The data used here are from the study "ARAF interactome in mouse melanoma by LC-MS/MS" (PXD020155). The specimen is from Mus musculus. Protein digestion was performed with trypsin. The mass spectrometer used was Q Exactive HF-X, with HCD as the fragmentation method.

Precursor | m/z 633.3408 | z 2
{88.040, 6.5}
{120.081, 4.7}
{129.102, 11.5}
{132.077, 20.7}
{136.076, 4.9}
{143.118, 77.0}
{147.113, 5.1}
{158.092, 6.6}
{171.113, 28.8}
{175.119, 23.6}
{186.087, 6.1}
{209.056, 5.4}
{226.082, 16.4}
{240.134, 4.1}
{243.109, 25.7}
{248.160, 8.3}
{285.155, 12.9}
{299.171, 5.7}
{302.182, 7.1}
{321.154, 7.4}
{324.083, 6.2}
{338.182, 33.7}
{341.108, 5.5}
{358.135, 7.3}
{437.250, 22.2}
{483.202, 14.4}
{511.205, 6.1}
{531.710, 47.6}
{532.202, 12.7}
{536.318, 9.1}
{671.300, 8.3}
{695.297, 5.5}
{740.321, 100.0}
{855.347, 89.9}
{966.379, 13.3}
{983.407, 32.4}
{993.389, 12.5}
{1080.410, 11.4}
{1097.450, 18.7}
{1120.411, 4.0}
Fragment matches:
y1 +K	147.113
y2 +T	248.160
b2 +NA	186.087
b3 +L	299.171
y1-H2O	129.102
a2	158.092
imm. D	88.040
imm. F	120.081
Shortlist:
#1 NALLDKFTDTK (very likely)
Elemental formula: C56H92N14O19 | Calculated monoisotopic mass: 1264.6663 Da | Intensity explained: 7% | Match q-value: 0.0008 | Source protein: KAT8 regulatory NSL complex subunit 1-like protein (Kansl1l, Q5DTI6) | Species: Mus musculus